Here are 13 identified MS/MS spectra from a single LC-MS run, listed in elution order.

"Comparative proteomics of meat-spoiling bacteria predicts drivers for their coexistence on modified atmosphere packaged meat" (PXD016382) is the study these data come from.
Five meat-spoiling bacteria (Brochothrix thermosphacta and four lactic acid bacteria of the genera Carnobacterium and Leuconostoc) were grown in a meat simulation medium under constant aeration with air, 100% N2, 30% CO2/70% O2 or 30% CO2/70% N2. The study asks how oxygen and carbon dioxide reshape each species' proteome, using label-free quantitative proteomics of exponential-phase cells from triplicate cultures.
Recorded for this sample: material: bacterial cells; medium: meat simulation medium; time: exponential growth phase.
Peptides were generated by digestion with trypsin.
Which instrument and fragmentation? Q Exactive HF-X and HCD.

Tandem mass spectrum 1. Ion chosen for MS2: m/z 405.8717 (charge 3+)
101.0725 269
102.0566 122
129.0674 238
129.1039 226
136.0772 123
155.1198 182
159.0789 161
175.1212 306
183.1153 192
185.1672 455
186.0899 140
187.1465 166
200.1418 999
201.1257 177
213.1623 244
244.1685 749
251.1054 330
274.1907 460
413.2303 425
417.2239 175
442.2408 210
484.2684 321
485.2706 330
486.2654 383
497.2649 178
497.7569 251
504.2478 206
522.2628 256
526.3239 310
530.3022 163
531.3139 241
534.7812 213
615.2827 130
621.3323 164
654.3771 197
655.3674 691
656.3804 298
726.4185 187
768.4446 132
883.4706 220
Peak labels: 175.1212 = y1 +R | 274.1907 = y2 +V | 504.2478 = y4 +DD | 486.2654 = b4 | 615.2827 = y5-H2O
Plausible peptides:
1) DKELPEDDVR - high
Molecular formula: C50H82N14O21 | Bond coverage: 4 of 9 | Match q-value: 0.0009

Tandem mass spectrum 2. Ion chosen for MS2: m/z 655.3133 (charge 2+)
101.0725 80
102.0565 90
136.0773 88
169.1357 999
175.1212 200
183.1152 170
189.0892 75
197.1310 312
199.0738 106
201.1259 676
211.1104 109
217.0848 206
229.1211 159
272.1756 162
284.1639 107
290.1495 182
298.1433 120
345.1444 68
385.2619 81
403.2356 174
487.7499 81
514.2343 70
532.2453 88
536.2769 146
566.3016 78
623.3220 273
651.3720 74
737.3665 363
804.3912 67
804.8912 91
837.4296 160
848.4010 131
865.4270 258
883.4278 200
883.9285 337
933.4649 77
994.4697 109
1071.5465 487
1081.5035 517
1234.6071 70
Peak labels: 175.1212 = y1 +R | 290.1495 = y2 +D | 403.2356 = y3 +I | 566.3016 = y4 +Y | 623.3220 = y5 +G | 737.3665 = y6 +N | 865.4270 = y7 +Q | 994.4697 = y8 +E | 1081.5035 = y9 +S | 229.1211 = b2 +EV | 848.4010 = y7-NH3 | 532.2453 = y9-H2O 2+ | 211.1104 = b2-H2O | 298.1433 = b3-H2O | 102.0565 = a1 | 201.1259 = a2 | 189.0892 = SE-CO internal | 199.0738 = SE-H2O internal | 217.0848 = SE internal | 345.1444 = SEQ internal | 101.0725 = imm(Q) | 136.0773 = imm(Y)
Plausible peptides:
1) EVSEQNGYIDR - very high
Molecular formula: C54H84N16O22 | Bond coverage: 9 of 10 | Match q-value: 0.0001

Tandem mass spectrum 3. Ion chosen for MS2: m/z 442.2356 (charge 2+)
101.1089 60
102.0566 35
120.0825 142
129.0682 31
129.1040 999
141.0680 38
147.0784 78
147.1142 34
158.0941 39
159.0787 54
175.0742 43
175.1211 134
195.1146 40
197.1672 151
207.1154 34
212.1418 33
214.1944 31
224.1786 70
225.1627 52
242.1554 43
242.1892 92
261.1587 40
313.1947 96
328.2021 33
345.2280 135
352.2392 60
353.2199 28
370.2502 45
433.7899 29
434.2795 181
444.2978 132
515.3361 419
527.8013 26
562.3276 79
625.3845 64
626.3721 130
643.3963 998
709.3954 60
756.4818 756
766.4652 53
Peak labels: 147.1142 = y1 +K | 261.1587 = y2 +N | 562.3276 = y5 +STL | 709.3954 = y6 +F | 175.0742 = b2 +SS | 129.1040 = y1-H2O | 147.0784 = a2 | 101.1089 = imm(K) | 120.0825 = imm(F)
Plausible peptides:
1) SSFSTLNK - high
Molecular formula: C38H62N10O14 | Bond coverage: 4 of 7 | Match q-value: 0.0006

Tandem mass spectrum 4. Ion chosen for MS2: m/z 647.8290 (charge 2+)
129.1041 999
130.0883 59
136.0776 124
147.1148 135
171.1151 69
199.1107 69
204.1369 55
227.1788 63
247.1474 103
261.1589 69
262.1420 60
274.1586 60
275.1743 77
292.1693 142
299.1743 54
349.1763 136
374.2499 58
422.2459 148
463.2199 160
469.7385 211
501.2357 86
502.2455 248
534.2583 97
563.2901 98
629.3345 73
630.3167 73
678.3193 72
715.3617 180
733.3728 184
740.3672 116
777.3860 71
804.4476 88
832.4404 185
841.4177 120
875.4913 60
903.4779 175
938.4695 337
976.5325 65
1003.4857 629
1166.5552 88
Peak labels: 147.1148 = y1 +K | 563.2901 = y4 +WTE | 678.3193 = y5 +D | 777.3860 = y6 +V | 1003.4857 = y8 +PE | 502.2455 = y8 2+ | 1166.5552 = y9 +Y | 292.1693 = b2 +KY | 129.1041 = y1-H2O | 130.0883 = y1-NH3 | 274.1586 = b2-H2O | 501.2357 = b4-NH3 | 136.0776 = imm(Y)
Plausible peptides:
1) KYPEVDWTEK - very high
Molecular formula: C60H87N13O19 | Bond coverage: 6 of 9 | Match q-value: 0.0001

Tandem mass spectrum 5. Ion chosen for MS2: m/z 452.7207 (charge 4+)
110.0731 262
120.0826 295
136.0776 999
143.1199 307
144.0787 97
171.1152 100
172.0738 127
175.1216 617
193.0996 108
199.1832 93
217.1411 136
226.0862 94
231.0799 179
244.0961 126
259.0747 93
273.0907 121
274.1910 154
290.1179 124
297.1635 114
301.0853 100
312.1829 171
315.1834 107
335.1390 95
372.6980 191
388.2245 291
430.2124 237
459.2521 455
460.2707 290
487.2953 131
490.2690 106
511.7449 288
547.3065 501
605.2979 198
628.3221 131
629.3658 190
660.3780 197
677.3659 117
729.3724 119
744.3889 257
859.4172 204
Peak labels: 175.1216 = y1 +R | 490.2690 = y4 +SLD | 605.2979 = y5 +D | 171.1152 = b2 +AV | 143.1199 = a2 | 110.0731 = imm(H)
Plausible peptides:
1) AVDQHWTDHIDSLDR - high
Molecular formula: C77H114N24O27 | Bond coverage: 4 of 14 | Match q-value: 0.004

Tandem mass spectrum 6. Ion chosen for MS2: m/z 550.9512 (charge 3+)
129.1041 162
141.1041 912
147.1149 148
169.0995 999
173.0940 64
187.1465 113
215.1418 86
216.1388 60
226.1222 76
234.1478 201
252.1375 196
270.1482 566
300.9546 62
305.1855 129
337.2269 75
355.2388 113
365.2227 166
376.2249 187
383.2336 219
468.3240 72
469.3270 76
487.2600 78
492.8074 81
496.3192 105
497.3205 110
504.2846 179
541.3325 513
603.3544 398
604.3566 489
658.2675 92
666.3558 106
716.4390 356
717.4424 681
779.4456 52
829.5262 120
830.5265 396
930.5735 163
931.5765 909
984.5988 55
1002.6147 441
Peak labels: 147.1149 = y1 +K | 666.3558 = y6 | 779.4456 = y7 +I | 658.2675 = b5
Plausible peptides:
1) DYHQNITISM[Oxidation]ITAK - high
Molecular formula: C71H115N19O24S | Bond coverage: 4 of 13 | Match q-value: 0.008

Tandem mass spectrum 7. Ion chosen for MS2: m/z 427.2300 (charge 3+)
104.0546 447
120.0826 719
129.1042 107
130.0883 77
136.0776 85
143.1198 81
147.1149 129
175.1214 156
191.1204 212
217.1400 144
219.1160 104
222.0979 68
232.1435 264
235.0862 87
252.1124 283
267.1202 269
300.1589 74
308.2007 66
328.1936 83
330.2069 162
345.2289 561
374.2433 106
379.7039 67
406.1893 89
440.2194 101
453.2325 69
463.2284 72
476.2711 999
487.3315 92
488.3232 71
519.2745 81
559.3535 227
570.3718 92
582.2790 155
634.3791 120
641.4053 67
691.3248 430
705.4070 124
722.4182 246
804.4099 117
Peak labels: 175.1214 = y1 +R | 232.1435 = y2 +G | 345.2289 = y3 +I | 476.2711 = y4 +M | 252.1124 = b2 +NH | 406.1893 = b4 +PG | 519.2745 = b5 +I | 691.3248 = b7 +DG | 804.4099 = b8 +I | 235.0862 = b2-NH3 | 440.2194 = PGIDG internal | 104.0546 = imm(M)
Plausible peptides:
1) NHPGIDGIMIGR - very high
Molecular formula: C54H90N18O16S | Bond coverage: 8 of 11 | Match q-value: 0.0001

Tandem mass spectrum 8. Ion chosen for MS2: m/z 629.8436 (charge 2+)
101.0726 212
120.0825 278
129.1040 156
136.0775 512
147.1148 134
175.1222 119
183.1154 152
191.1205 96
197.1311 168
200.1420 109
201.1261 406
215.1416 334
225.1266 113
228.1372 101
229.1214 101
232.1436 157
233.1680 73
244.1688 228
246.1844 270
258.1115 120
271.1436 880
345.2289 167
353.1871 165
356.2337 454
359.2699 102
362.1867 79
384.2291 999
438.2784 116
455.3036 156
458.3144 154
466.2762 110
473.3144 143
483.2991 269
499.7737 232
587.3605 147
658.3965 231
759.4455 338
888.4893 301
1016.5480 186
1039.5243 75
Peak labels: 175.1222 = y1 +R | 232.1436 = y2 +G | 345.2289 = y3 +L | 458.3144 = y4 +I | 587.3605 = y5 +E | 658.3965 = y6 +A | 759.4455 = y7 +T | 888.4893 = y8 +E | 1016.5480 = y9 +Q | 499.7737 = y9-H2O 2+ | 225.1266 = b2-H2O | 353.1871 = b3-H2O | 215.1416 = a2 | 101.0726 = imm(Q)
Plausible peptides:
1) EIQETAEILGR - very high
Molecular formula: C53H91N15O20 | Bond coverage: 9 of 10 | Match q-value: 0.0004

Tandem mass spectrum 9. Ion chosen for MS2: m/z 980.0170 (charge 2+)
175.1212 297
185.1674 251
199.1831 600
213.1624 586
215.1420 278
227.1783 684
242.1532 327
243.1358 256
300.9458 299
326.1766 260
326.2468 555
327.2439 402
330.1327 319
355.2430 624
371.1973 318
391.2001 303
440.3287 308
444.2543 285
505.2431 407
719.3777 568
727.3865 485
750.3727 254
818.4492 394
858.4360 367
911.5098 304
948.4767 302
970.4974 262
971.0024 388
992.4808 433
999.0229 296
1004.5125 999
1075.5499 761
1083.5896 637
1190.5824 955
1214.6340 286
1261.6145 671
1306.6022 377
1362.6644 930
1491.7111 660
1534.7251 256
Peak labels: 175.1212 = y1 +R | 391.2001 = y3 +SE | 505.2431 = y4 +N | 719.3777 = y6 +TL | 818.4492 = y7 +V | 1004.5125 = y9 +GE | 1075.5499 = y10 +A | 1190.5824 = y11 +D | 1261.6145 = y12 +A | 1362.6644 = y13 +T | 1491.7111 = y14 +E | 227.1783 = b2 +IL | 199.1831 = a2 | 215.1420 = TL internal | 242.1532 = LAG internal | 243.1358 = LE internal | 371.1973 = AGLE internal
Plausible peptides:
1) ILAGLETADAGEVTLNSER - very high
Molecular formula: C82H139N23O32 | Bond coverage: 12 of 18 | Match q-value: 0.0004

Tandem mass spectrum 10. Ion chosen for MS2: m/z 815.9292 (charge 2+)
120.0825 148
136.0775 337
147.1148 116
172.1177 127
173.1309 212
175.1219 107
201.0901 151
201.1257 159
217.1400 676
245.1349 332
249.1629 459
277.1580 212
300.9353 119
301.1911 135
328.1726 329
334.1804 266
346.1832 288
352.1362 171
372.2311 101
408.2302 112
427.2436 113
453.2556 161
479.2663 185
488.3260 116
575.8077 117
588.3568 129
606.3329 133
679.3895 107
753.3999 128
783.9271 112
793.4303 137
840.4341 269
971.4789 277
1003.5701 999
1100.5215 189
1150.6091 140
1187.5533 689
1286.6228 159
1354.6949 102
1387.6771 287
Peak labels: 147.1148 = y1 +K | 408.2302 = y3 +NF | 479.2663 = y4 +A | 679.3895 = y6 +TV | 793.4303 = y7 +N | 1003.5701 = y9 +PL | 1150.6091 = y10 +M[Oxidation] | 575.8077 = y10 2+ | 1354.6949 = y12 +GF | 277.1580 = b2 +YL | 334.1804 = b3 +G | 249.1629 = a2 | 783.9271 = parent-CH4SO 2+ | 352.1362 = GFM[Oxidation] internal | 120.0825 = imm(F) | 136.0775 = imm(Y)
Plausible peptides:
1) YLGFM[Oxidation]PLNTVANFK - very high
Molecular formula: C77H115N17O20S | Bond coverage: 9 of 13 | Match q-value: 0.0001

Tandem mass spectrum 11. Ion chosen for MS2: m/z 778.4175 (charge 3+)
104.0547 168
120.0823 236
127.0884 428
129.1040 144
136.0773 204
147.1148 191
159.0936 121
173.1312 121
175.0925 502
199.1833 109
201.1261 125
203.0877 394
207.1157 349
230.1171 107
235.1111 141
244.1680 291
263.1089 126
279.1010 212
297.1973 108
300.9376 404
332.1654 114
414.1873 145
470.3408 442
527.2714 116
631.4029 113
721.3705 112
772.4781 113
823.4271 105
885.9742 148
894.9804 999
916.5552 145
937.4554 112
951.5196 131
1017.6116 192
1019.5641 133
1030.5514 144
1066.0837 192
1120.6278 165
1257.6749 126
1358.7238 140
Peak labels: 631.4029 = y5 | 1019.5641 = y9 | 1120.6278 = y10 +T | 1257.6749 = y11 +H | 1358.7238 = y12 +T | 894.9804 = y16 2+ | 951.5196 = y17 2+ +I | 1030.5514 = y19 2+ +GT | 1066.0837 = y20 2+ +A | 203.0877 = b2 +AM | 885.9742 = y16-H2O 2+ | 414.1873 = b5-H2O | 527.2714 = b6-H2O | 175.0925 = a2 | 173.1312 = VT-CO internal | 201.1261 = VT internal | 207.1157 = SF-CO internal | 230.1171 = AGT internal | 235.1111 = SF internal | 332.1654 = PSF internal | 104.0547 = imm(M) | 120.0823 = imm(F)
Plausible peptides:
1) AMAGTIPSFVTHTATTDVLIMR - high
Molecular formula: C102H169N27O31S2 | Bond coverage: 9 of 21 | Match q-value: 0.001

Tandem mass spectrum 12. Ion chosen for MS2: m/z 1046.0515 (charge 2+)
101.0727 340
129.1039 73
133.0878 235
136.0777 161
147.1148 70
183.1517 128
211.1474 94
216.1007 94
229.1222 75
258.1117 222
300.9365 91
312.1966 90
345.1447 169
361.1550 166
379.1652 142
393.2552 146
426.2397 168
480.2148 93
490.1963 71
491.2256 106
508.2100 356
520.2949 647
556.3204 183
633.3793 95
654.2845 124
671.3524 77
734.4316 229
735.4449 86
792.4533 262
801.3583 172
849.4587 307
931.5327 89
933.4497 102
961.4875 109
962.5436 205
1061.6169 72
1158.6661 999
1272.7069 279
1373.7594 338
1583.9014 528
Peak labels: 520.2949 = y4 | 633.3793 = y5 +L | 734.4316 = y6 +T | 849.4587 = y7 +D | 962.5436 = y8 +I | 1061.6169 = y9 +V | 1158.6661 = y10 +P | 1272.7069 = y11 +N | 1373.7594 = y12 +T | 1583.9014 = y14 +PI | 792.4533 = y14 2+ | 379.1652 = b3 +YSQ | 508.2100 = b4 +E | 933.4497 = b8 | 361.1550 = b3-H2O | 490.1963 = b4-H2O | 480.2148 = a4 | 183.1517 = PI-CO internal | 211.1474 = PI internal | 216.1007 = SQ internal | 229.1222 = ID internal | 258.1117 = QE internal | 312.1966 = PIT internal | 345.1447 = SQE internal | 426.2397 = PITN internal | 101.0727 = imm(Q) | 136.0777 = imm(Y)
Plausible peptides:
1) YSQEPITNPVIDTLPFTR - very high
Molecular formula: C95H147N23O30 | Bond coverage: 11 of 17 | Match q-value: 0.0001

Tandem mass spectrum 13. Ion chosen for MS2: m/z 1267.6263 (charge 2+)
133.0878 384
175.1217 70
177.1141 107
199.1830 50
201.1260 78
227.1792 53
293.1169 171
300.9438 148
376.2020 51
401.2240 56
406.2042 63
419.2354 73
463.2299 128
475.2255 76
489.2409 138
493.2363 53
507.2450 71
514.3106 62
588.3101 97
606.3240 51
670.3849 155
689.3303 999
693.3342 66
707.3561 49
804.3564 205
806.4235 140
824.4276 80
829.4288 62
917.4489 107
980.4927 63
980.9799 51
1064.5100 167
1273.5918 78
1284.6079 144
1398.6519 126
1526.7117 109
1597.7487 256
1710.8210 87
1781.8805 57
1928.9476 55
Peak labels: 175.1217 = y1 +R | 376.2020 = y3 +SN | 463.2299 = y4 +S | 689.3303 = y6 +PE | 804.3564 = y7 +D | 917.4489 = y8 +L | 1064.5100 = y9 +F | 1284.6079 = y11 +GY | 1398.6519 = y12 +N | 1526.7117 = y13 +Q | 1597.7487 = y14 +A | 1710.8210 = y15 +I | 1781.8805 = y16 +A | 1928.9476 = y17 +F | 293.1169 = b2 +YE | 406.2042 = b3 +I | 507.2450 = b4 +T | 606.3240 = b5 +V | 824.4276 = b7 +FA | 489.2409 = b4-H2O | 588.3101 = b5-H2O | 806.4235 = b7-H2O | 201.1260 = TV internal | 419.2354 = TVFA internal
Plausible peptides:
1) YEITVFAIAQNGYFLDPESSNR - very high
Molecular formula: C115H168N28O37 | Bond coverage: 17 of 21 | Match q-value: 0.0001